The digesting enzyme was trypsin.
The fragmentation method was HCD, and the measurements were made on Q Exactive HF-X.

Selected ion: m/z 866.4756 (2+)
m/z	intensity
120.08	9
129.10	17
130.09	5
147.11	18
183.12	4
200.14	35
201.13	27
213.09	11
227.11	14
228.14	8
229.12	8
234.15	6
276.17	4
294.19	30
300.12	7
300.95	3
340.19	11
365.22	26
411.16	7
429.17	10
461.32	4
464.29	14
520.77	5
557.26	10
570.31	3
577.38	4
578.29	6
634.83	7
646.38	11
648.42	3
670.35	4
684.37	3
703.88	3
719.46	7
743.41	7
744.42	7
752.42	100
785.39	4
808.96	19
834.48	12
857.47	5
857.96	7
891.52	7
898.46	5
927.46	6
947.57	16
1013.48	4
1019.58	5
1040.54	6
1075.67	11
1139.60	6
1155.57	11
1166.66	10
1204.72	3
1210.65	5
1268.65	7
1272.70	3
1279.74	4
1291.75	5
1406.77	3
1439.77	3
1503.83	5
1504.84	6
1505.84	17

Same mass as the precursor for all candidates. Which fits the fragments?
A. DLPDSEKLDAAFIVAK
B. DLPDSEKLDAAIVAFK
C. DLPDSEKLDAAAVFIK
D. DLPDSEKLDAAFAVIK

Final answer: B, DLPDSEKLDAAIVAFK. For the b and y ions, the match counts are 20 for A, 26 for B, 20 for C and 20 for D.

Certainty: 0.99
Peak identities:
147.11  y1
294.19  y2
365.22  y3
464.29  y4
577.38  y5
648.42  y6
719.46  y7
834.48  y8
947.57  y9
1075.67  y10
1204.72  y11
1291.75  y12
646.38  y12++
1406.77  y13
703.88  y13++
1503.83  y14
752.42  y14++
808.96  y15++
229.12  b2
785.39  b7
898.46  b8
1013.48  b9
1155.57  b11
578.29  b11++
1268.65  b12
634.83  b12++
684.37  b13++
129.10  y1-H2O
130.09  y1-NH3
276.17  y2-H2O
743.41  y14-H2O++
201.13  a2
857.47  prec-H2O++
857.96  prec-NH3++
213.09  int PD
300.12  int PDS
429.17  int PDSE
557.26  int PDSEK
670.35  int PDSEKL
120.08  imm(F)
1504.84  y14 isotope
Probably co-isolated: NIPEIFQTTIDKVSK, charge 2, m/z 866.99; its peaks: b2 228.14, y2 234.15, y4 461.32, y8 891.52, y9 1019.58, y10 1166.66, y11 1279.74, y13 1505.84